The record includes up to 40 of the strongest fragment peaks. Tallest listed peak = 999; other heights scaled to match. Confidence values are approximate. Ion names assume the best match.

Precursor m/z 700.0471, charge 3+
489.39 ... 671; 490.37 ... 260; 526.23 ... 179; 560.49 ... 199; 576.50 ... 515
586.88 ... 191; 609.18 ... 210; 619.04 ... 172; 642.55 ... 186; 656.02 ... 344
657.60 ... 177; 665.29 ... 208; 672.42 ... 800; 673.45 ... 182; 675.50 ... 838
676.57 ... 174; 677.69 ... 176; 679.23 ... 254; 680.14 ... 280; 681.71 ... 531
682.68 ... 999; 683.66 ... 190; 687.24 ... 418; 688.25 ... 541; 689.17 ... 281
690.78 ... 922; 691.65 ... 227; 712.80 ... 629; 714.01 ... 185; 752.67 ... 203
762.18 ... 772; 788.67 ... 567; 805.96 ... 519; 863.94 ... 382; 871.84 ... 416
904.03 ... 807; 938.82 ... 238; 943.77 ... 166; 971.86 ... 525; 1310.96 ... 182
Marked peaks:
  489.39 y4
  576.50 y5
  675.50 y6
  788.67 y7
  665.29 y12++
  871.84 y16++
  971.86 y18++
  672.42 b7
  656.02 b13++
  712.80 b14++
  762.18 b15++
  490.37 y4 M+1
  673.45 b7 M+1
  676.57 y6 M+1
Sequence: GVAESDIPAVEELIVSTLQK
Estimated probability: 0.90
PTMs: none; Molecular formula: C92H156N22O33; Monoisotopic mass: 2097.1205 Da; Explained intensity: 44%; Cleavages seen: 8 of 19

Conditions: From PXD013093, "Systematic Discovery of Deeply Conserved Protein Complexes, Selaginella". The biological source of the sample is Selaginella moellendorffii. The protease here was trypsin. MS used: Orbitrap Fusion Lumos. Fragment tolerance: 0.5 m/z.